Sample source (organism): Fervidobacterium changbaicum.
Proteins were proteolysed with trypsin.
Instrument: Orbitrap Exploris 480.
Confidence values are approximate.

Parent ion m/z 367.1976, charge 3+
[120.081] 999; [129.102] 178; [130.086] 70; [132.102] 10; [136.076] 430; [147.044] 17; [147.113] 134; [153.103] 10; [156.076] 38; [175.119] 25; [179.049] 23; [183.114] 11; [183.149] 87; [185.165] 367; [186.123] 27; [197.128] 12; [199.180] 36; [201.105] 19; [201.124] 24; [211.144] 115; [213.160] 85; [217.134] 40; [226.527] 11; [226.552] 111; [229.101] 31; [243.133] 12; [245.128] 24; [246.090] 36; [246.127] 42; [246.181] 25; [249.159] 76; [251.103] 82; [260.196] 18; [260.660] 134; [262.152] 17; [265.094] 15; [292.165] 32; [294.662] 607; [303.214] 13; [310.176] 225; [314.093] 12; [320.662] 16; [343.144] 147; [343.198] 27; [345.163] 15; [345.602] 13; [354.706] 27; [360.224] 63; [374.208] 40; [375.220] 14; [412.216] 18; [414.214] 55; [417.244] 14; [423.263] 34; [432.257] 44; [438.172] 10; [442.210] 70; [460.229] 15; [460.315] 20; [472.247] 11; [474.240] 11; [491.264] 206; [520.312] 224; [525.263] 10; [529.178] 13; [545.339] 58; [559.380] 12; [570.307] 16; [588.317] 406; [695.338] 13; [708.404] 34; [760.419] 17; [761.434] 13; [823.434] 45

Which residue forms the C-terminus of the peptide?
Lysine (K)

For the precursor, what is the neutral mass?
Mass (neutral) 1098.571 Da, computed as (m/z − 1.00728) × 3.

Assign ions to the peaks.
{"129.102": "y1-H2O", "130.086": "y1-NH3", "136.076": "immonium Y", "147.113": "y1", "249.159": "a2", "303.214": "y2", "354.706": "y5++", "412.216": "y6++", "432.257": "y3", "545.339": "y4", "708.404": "y5", "823.434": "y6"}

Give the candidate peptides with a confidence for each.
YIDYLERK
Chance of being right: 0.99

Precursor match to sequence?
By calculation the m/z is 367.1976, which means an error of 0.0 ppm.